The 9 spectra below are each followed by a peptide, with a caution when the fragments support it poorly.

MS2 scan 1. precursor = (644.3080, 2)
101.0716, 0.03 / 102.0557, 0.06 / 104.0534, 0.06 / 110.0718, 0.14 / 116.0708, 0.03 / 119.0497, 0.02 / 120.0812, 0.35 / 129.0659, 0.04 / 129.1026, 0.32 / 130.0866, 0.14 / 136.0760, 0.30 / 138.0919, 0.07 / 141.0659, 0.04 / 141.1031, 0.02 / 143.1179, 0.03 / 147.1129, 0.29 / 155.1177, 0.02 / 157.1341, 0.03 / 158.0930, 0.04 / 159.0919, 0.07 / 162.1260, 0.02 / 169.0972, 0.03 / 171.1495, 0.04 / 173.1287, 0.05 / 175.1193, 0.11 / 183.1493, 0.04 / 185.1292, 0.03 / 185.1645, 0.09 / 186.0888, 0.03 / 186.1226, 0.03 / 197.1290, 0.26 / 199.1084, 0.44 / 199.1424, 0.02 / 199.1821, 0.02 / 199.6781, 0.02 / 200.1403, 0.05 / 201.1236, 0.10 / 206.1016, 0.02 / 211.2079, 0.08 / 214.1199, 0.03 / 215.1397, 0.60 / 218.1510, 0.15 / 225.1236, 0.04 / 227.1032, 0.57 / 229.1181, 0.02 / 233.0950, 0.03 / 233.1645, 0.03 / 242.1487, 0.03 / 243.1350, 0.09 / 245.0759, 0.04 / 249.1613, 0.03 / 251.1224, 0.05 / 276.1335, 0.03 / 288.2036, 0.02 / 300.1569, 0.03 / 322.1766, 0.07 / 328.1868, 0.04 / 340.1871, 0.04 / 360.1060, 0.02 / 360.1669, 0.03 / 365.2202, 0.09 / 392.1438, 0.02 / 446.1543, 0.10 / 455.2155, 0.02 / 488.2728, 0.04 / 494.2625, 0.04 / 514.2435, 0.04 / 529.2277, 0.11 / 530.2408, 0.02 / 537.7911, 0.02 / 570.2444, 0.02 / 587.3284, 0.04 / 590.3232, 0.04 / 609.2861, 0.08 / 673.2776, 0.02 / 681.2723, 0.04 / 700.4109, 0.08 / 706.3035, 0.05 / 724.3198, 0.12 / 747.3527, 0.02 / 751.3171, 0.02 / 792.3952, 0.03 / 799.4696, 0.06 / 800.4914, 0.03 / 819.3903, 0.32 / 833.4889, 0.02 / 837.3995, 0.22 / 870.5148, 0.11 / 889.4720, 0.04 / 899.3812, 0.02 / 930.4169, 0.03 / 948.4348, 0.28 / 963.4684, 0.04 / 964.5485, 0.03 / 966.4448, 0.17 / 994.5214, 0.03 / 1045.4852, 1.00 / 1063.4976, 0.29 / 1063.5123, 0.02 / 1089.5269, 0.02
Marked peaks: 147.1129 (y1 +K), 218.1510 (y2 +A), 365.2202 (y3 +F), 494.2625 (y4 +E), 609.2861 (y5 +D), 724.3198 (y6 +D), 837.3995 (y7 +L), 948.4348 (y8 +E(-18.01)), 1045.4852 (y9 +P), 243.1350 (b2 +EL), 340.1871 (b3 +P), 129.1026 (y1-H2O), 130.0866 (y1-NH3), 200.1403 (y2-H2O), 201.1236 (y2-NH3), 706.3035 (y6-H2O), 819.3903 (y7-H2O), 930.4169 (y8-H2O), 514.2435 (y9-H2O^2+), 225.1236 (b2-H2O), 322.1766 (b3-H2O), 102.0557 (a1), 215.1397 (a2), 229.1181 (int LD), 245.0759 (int DE), 360.1060 (int DDE), 392.1438 (int DEF), 681.2723 (int PE(-18.01)LDDE), 120.0812 (Imm-F)
Suggested sequence: ELPE(-18.01)LDDEFAK
Estimated confidence: 0.75
Lower-ranked matches: ELPELD(-18.01)DEFAK, probability 0.10

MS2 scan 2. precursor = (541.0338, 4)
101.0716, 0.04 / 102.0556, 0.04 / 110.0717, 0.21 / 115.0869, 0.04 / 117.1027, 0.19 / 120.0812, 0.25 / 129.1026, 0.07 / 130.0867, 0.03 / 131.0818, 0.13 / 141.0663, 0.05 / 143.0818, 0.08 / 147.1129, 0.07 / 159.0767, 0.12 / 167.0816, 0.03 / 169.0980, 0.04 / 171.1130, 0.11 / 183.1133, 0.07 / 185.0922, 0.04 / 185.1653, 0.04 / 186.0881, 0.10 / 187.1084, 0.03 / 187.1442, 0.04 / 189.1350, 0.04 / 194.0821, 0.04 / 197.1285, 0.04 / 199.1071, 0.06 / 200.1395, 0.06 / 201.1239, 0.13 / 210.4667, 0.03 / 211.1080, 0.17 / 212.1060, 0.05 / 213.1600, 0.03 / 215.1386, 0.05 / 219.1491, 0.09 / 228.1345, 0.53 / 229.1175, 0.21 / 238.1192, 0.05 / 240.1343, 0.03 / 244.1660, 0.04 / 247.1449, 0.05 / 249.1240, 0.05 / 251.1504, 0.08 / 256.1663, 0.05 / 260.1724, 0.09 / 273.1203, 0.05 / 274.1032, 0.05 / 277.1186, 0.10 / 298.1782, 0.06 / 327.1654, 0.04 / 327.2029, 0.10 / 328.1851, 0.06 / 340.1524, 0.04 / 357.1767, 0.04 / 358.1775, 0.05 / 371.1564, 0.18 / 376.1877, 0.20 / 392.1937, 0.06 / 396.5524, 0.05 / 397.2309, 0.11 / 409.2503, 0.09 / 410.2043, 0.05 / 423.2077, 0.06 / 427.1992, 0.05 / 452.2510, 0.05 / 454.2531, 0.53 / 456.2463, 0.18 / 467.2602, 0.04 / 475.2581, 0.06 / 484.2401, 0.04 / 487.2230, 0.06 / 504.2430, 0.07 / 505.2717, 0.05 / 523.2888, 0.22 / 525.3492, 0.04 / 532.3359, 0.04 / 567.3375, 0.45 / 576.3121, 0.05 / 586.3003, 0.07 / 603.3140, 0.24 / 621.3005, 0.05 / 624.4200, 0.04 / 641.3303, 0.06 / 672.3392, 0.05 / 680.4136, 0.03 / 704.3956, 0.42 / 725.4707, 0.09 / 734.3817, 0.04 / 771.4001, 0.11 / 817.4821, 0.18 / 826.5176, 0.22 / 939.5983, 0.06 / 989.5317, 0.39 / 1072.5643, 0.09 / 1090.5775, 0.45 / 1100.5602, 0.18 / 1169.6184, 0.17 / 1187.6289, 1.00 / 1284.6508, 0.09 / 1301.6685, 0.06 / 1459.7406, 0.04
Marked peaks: 189.1350 (y1 +R(+14.02)), 260.1724 (y2 +A), 397.2309 (y3 +H), 454.2531 (y4 +G), 567.3375 (y5 +L), 704.3956 (y6 +H), 817.4821 (y7 +L), 989.5317 (y9 +GD), 1090.5775 (y10 +T), 1187.6289 (y11 +P), 396.5524 (y11^3+), 1301.6685 (y12 +N), 1459.7406 (y14 +SA), 228.1345 (b2 +VQ), 327.2029 (b3 +V), 456.2463 (b4 +E), 603.3140 (b5 +F), 1072.5643 (y10-H2O), 1169.6184 (y11-H2O), 1284.6508 (y12-NH3), 211.1080 (b2-NH3), 771.4001 (b7-H2O), 200.1395 (a2), 131.0818 (int SA-CO), 141.0663 (int SA-H2O), 159.0767 (int SA), 169.0980 (int VS-H2O), 171.1130 (int LG), 186.0881 (int AN), 187.1084 (int VS), 199.1071 (int PT), 201.1239 (int VE-CO), 219.1491 (int FV-CO), 229.1175 (int VE), 247.1449 (int FV), 249.1240 (int EF-CO), 251.1504 (int LH), 273.1203 (int SAN), 274.1032 (int TGD), 277.1186 (int EF), 357.1767 (int QVE), 358.1775 (int VEF-H2O), 371.1564 (int PTGD), 376.1877 (int VEF), 475.2581 (int VEFV), 484.2401 (int PTGDL), 504.2430 (int QVEF), 621.3005 (int PTGDLH), 101.0716 (Imm-Q), 102.0556 (Imm-E), 110.0717 (Imm-H), 120.0812 (Imm-F)
Suggested sequence: VQVEFVSANPTGDLHLGHAR(+14.02)
Estimated confidence: 0.90
Lower-ranked matches: nothing close
Elemental formula: C95H149N29O29
Monoisotopic mass: 2160.1076 Da
Matched intensity: 73%
Order not fixed by the main ion series: V1-Q2, S7-A8, G12-D13

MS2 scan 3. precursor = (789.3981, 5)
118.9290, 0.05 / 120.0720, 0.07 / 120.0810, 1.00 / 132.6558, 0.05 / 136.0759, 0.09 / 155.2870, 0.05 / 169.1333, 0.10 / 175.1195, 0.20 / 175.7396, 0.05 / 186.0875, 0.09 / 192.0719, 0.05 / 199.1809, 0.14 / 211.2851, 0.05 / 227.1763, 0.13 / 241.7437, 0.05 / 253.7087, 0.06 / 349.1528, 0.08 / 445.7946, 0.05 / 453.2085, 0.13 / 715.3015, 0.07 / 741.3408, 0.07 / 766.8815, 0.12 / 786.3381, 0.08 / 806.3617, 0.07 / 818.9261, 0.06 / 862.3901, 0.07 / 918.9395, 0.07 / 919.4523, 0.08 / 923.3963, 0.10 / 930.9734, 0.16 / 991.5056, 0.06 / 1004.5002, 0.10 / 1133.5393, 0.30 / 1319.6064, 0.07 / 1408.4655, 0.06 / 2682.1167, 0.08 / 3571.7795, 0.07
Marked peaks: 175.1195 (y1 +R), 453.2085 (y3 +YD), 715.3015 (y5 +FD), 786.3381 (y6 +A), 923.3963 (y7 +H), 1133.5393 (y9 +PL), 741.3408 (y12^2+ +YGQ), 862.3901 (y14^2+ +LE), 918.9395 (y15^2+ +L), 991.5056 (b9), 766.8815 (b14^2+), 930.9734 (b17^2+ +ITN), 1004.5002 (b18^2+ +F), 349.1528 (y5-H2O^2+), 186.0875 (int GQ), 199.1809 (int LL-CO), 227.1763 (int LL), 120.0810 (Imm-F), 136.0759 (Imm-Y)
Suggested sequence: LMN(+0.98)AGIRPHNNVVDITNFVLLEYGQPLHAFDYDR
Estimated confidence: 0.50
Lower-ranked matches: LMNAGIRPHN(+0.98)NVVDITNFVLLEYGQPLHAFDYDR, probability 0.15; LMNAGIRPHNN(+0.98)VVDITNFVLLEYGQPLHAFDYDR, probability 0.15

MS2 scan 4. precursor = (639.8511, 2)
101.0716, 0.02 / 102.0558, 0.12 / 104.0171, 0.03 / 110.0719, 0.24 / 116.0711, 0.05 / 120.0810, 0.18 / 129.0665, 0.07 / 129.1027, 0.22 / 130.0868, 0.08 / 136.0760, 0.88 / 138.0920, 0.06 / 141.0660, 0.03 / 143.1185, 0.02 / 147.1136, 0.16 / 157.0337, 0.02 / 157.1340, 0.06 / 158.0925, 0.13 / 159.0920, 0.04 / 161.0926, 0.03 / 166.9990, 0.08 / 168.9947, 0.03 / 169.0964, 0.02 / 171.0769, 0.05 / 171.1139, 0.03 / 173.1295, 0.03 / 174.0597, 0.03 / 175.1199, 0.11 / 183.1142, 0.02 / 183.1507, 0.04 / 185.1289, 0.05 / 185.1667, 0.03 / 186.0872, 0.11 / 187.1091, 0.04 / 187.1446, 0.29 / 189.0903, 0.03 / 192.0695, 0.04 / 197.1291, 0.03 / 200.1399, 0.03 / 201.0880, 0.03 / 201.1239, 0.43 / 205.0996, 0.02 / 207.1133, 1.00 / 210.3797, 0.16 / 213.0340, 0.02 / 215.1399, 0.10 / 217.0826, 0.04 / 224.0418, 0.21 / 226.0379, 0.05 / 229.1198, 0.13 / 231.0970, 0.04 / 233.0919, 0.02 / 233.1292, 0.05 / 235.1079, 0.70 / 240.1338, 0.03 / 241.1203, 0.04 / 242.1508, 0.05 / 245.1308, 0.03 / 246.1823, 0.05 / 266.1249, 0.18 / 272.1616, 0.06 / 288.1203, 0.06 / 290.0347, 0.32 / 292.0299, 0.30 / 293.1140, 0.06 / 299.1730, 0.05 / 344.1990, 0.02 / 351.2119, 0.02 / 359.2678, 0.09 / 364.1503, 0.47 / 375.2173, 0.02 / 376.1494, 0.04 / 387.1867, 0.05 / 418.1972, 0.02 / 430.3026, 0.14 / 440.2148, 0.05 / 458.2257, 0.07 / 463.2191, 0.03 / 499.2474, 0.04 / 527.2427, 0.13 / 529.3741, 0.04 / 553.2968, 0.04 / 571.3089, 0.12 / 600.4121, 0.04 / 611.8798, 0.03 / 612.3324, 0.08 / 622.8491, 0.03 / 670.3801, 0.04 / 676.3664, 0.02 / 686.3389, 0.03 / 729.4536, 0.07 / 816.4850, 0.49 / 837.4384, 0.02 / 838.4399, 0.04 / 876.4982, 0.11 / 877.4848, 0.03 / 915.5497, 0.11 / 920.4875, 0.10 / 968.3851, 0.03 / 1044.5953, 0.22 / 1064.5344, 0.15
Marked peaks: -
Suggested sequence: not identified

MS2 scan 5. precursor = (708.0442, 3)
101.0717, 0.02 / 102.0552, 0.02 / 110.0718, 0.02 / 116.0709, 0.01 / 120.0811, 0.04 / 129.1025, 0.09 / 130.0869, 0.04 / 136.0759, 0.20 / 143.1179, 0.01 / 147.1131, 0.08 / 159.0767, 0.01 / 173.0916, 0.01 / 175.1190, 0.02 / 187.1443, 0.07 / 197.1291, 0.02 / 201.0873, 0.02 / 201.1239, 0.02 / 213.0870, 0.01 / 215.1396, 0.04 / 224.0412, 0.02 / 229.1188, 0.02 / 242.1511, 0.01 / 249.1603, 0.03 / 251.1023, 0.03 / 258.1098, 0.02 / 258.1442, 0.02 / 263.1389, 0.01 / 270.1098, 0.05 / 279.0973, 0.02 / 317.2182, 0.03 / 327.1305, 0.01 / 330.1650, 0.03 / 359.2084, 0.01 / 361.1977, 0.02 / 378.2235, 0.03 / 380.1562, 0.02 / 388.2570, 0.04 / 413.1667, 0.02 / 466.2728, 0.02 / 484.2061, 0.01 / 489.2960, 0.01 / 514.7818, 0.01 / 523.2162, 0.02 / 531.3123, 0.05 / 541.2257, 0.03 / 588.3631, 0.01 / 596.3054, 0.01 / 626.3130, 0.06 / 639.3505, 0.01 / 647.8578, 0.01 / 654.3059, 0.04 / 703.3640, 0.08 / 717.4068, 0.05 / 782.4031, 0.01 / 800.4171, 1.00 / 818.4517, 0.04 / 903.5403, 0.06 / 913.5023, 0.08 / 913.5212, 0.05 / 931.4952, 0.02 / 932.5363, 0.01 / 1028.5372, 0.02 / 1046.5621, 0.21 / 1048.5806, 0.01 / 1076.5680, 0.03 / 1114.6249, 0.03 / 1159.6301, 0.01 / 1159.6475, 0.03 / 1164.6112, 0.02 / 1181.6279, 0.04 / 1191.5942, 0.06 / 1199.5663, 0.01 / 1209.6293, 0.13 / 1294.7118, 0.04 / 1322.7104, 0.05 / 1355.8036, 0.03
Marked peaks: 147.1131 (y1 +K), 317.2182 (y3 +GI), 388.2570 (y4 +A), 531.3123 (y5 +E(+14.02)), 703.3640 (y7 +GD), 800.4171 (y8 +P), 913.5023 (y9 +L), 1076.5680 (y10 +Y), 1191.5942 (y11 +D), 596.3054 (y11^2+), 361.1977 (b3 +RGF), 489.2960 (b4 +K), 588.3631 (b5 +V), 717.4068 (b6 +E), 359.2084 (b6^2+), 818.4517 (b7 +T), 466.2728 (b8^2+ +L), 1046.5621 (b9 +D), 1209.6293 (b10 +Y), 1322.7104 (b11 +L), 129.1025 (y1-H2O), 130.0869 (y1-NH3), 782.4031 (y8-H2O), 913.5212 (b8-H2O), 514.7818 (b9-H2O^2+), 1181.6279 (a10), 1294.7118 (a11), 187.1443 (int TL-CO), 197.1291 (int TL-H2O), 201.1239 (int VE-CO), 215.1396 (int TL), 229.1188 (int VE), 242.1511 (int AGI), 251.1023 (int DY-CO), 270.1098 (int PGD), 279.0973 (int DY), 330.1650 (int VET), 413.1667 (int PGDE(+14.02)), 484.2061 (int PGDE(+14.02)A), 541.2257 (int PGDE(+14.02)AG), 102.0552 (Imm-E), 120.0811 (Imm-F), 136.0759 (Imm-Y)
Suggested sequence: RGFKVETLDYLPGDE(+14.02)AGIK
Estimated confidence: 0.85
Lower-ranked matches: nothing close
Elemental formula: C96H152N24O30
Monoisotopic mass: 2121.1106 Da
Matched intensity: 81%
Order not fixed by the main ion series: R1-F3, G13-D14, G17-I18

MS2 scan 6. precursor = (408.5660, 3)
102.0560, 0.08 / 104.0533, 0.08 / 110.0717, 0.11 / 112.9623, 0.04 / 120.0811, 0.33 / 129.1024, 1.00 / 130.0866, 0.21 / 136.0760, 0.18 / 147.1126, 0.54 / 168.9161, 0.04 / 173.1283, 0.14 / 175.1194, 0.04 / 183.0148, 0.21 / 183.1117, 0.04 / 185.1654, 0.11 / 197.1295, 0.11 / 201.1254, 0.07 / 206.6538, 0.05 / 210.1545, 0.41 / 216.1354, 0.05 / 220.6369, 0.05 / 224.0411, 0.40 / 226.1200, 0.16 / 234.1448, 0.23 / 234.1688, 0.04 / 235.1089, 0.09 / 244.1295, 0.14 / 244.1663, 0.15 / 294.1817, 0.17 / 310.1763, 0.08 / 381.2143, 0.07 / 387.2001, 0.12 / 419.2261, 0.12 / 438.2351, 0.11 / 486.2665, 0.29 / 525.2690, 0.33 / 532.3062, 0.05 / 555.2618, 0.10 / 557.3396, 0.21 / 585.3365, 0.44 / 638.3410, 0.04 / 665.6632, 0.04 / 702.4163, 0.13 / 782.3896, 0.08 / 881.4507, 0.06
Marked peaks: 147.1126 (y1 +K), 234.1448 (y2 +S), 381.2143 (y3 +F), 438.2351 (y4 +G), 525.2690 (y5 +S), 387.2001 (b3 +ERT), 486.2665 (b4 +V), 585.3365 (b5 +V), 129.1024 (y1-H2O), 130.0866 (y1-NH3), 216.1354 (y2-H2O), 102.0560 (a1), 557.3396 (a5), 120.0811 (Imm-F)
Suggested sequence: ERTVVISGFSK picked at isotope +1
Estimated confidence: 0.99
Lower-ranked matches: nothing close
Elemental formula: C54H91N15O17
Monoisotopic mass: 1221.6717 Da
Matched intensity: 53%
Order not fixed by the main ion series: E1-T3

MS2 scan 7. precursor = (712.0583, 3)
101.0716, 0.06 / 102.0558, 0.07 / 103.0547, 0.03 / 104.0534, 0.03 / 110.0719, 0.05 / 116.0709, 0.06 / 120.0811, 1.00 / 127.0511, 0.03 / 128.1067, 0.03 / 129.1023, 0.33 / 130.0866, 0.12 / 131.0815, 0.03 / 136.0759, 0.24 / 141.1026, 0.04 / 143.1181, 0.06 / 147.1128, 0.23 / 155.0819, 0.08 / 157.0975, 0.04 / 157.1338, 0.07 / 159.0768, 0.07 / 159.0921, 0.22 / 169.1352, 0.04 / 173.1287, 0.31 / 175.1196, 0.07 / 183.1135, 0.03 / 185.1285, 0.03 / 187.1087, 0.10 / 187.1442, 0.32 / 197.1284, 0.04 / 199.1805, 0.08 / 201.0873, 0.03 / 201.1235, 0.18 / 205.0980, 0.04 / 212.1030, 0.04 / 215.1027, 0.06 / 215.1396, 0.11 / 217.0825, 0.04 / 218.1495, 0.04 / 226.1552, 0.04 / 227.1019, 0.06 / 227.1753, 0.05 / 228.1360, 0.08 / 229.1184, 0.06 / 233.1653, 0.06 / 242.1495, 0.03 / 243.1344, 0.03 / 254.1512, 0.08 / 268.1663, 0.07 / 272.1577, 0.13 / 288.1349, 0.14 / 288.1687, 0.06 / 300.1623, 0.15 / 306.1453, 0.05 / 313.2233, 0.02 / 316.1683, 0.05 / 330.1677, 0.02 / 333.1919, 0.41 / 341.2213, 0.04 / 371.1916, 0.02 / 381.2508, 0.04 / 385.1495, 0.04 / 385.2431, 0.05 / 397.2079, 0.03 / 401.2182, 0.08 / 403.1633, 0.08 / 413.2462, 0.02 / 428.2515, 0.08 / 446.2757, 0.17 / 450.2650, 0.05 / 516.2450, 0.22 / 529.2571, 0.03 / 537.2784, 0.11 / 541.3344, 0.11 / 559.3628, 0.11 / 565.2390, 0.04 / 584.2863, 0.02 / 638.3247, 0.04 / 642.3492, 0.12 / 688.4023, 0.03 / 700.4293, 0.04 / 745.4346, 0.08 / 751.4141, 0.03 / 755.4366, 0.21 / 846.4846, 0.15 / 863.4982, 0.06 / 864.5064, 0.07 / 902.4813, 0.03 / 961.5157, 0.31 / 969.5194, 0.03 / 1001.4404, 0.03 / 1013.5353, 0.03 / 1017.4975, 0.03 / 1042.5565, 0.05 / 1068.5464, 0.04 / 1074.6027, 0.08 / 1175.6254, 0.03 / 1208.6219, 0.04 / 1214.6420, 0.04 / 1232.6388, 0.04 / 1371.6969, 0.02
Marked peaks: 147.1128 (y1 +K), 333.1919 (y2 +W), 446.2757 (y3 +I), 559.3628 (y4 +L), 745.4346 (y5 +W), 846.4846 (y6 +T), 961.5157 (y7 +D), 1074.6027 (y8 +I), 1175.6254 (y9 +T), 215.1027 (b2 +AE(+14.02)), 529.2571 (b5 +KGE), 642.3492 (b6 +L), 755.4366 (b7 +L), 902.4813 (b8 +F), 129.1023 (y1-H2O), 130.0866 (y1-NH3), 316.1683 (y2-NH3), 1214.6420 (y10-H2O), 1042.5565 (b10-H2O), 1371.6969 (b13-H2O), 187.1087 (a2), 131.0815 (int GT-CO), 159.0768 (int GT), 187.1442 (int TI-CO), 197.1284 (int TI-H2O), 199.1805 (int LL-CO), 201.1235 (int ID-CO), 205.0980 (int FG), 215.1396 (int TI), 217.0825 (int DT), 227.1753 (int LL), 229.1184 (int ID), 243.1344 (int EL), 288.1349 (int TW), 306.1453 (int FGT), 330.1677 (int TID), 385.1495 (int DTW-H2O), 401.2182 (int TWL), 403.1633 (int DTW), 428.2515 (int KGEL), 516.2450 (int IDTW), 102.0558 (Imm-E), 120.0811 (Imm-F), 159.0921 (Imm-W)
Suggested sequence: AE(+14.02)KGELLFGTIDTWLIWK
Estimated confidence: 0.55
Lower-ranked matches: AEKGE(+14.02)LLFGTIDTWLIWK, probability 0.30

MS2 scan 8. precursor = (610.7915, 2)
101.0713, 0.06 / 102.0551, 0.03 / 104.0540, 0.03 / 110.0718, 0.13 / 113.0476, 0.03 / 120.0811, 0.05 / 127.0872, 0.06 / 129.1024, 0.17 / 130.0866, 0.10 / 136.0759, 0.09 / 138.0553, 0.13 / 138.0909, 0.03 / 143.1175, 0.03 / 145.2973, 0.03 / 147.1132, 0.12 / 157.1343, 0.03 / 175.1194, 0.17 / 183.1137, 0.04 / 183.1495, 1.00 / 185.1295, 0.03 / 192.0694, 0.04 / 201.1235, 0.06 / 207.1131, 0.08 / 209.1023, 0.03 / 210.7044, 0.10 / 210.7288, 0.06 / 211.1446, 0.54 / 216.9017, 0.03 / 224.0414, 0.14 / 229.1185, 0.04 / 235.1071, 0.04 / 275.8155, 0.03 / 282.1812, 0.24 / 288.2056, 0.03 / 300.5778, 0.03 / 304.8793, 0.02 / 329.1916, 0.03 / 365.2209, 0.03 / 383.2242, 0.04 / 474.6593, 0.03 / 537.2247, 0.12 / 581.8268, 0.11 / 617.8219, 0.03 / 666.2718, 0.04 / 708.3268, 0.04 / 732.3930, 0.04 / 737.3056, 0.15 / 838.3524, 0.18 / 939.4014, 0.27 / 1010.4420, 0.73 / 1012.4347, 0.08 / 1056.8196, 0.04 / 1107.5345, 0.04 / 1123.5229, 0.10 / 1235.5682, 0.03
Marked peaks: 175.1194 (y1 +R), 537.2247 (y4 +GC[+71.0371]M), 666.2718 (y5 +E), 737.3056 (y6 +A), 838.3524 (y7 +T), 939.4014 (y8 +T), 1010.4420 (y9 +A), 1123.5229 (y10 +L), 211.1446 (b2 +PL), 282.1812 (b3 +A), 383.2242 (b4 +T), 365.2209 (b4-H2O), 183.1495 (a2), 157.1343 (int LA-CO), 185.1295 (int LA), 102.0551 (Imm-E), 104.0540 (Imm-M)
Suggested sequence: PLATTAEGC[+71.0371]MR
Estimated confidence: 0.90
Lower-ranked matches: nothing close

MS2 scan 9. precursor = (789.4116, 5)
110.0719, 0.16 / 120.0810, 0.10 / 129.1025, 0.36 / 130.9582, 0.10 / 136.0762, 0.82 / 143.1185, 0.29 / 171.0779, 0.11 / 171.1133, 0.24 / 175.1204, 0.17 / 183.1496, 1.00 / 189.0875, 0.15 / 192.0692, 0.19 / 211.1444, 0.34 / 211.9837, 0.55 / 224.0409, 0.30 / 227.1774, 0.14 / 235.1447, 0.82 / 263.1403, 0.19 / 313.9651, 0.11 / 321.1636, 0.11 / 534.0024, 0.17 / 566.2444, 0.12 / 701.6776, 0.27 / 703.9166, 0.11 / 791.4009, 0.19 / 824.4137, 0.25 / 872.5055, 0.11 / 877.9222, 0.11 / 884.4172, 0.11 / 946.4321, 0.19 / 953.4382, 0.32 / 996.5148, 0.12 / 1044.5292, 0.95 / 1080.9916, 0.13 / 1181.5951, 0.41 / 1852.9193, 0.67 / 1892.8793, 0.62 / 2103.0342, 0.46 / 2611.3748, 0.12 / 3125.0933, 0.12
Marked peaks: 175.1204 (y1 +R), 1044.5292 (y10), 1181.5951 (y11 +H), 791.4009 (y15^2+), 1852.9193 (y18 +VAT), 171.1133 (b2 +AV), 143.1185 (a2), 110.0719 (Imm-H), 136.0762 (Imm-Y)
Suggested sequence: AVKKPYTLVNNYGPTENTVVATSAEIHPEEGSLSIGR picked at isotope +1
Estimated confidence: 0.30
Lower-ranked matches: AVKKPYTLVN(+0.98)NYGPTENTVVATSAEIHPEEGSLSIGR, probability 0.10; AVKKPYTLVNN(+0.98)YGPTENTVVATSAEIHPEEGSLSIGR, probability 0.10; AVKKPYTLVNNYGPTEN(+0.98)TVVATSAEIHPEEGSLSIGR, probability 0.05

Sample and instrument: organism=Bacillus subtilis subsp. subtilis str. 168. For digestion, trypsin was used. Which instrument? Q Exactive.